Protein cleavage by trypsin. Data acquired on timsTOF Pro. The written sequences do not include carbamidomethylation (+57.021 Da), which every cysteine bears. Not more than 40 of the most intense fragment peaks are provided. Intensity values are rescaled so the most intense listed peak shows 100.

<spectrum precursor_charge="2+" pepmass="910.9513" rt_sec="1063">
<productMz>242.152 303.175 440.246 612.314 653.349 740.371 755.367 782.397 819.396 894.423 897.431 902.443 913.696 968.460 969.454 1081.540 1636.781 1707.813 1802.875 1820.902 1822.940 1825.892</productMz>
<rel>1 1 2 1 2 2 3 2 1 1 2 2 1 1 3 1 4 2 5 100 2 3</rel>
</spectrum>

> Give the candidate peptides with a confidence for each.
IAGAANNQLADENVHGAR (confident, 99%)

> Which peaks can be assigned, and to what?
- b3, 242.152
- y3, 303.175
- b7, 612.314
- y6, 653.349
- b8, 740.371
- y7, 782.397
- y8, 897.431
- p-NH3(2+), 902.443
- y9, 968.460
- y10, 1081.540
- y16, 1636.781
- y17, 1707.813
- p, 1820.902

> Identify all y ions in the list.
y3, y6, y7, y8, y9, y10, y16 and y17.